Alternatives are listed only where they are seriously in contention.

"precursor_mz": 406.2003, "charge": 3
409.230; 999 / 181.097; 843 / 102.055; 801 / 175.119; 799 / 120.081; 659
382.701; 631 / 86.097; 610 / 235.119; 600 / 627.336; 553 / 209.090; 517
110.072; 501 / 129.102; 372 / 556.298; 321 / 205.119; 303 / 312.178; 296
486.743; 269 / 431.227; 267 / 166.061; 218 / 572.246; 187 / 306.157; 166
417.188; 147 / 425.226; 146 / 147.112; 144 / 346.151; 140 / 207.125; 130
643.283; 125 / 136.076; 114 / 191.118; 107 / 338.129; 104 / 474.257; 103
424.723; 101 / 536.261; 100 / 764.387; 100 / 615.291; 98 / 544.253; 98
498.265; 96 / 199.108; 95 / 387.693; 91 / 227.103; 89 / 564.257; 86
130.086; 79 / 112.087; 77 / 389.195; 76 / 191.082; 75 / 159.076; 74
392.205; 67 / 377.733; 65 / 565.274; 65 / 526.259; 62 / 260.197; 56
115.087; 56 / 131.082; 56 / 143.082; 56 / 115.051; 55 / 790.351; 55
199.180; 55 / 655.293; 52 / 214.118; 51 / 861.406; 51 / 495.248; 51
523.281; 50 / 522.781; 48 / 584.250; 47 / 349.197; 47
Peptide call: EPEPHAFPHR
Reliability: very strong
Other candidates: none
Formula: C55H77N17O15; Error: +0.5 ppm; Share of listed intensity explained: 63%; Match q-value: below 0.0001; Stretches of unproven order: E1-P2
Peak labels:
409.230: y3
102.055: a1
175.119: y1
120.081: immonium F
382.701: y6++
235.119: internal-PH
627.336: y5
209.090: b2-H2O
110.072: immonium H
556.298: y4
205.119: y3++
312.178: y2
486.743: y8-H2O++
431.227: y7++
572.246: b5-H2O
306.157: internal-PHA
207.125: internal-PH-CO
643.283: b6-H2O
764.387: y6
199.108: a2
227.103: b2
112.087: immonium R-NH3
392.205: y3-NH3
790.351: b7-H2O

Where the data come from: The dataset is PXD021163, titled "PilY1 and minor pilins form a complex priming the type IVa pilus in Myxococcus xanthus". The sample material stems from Myxococcus xanthus DK 1622. The sample: strain: DK1622 derivative. The protein sample was treated with trypsin for digestion. Data acquired on Q Exactive.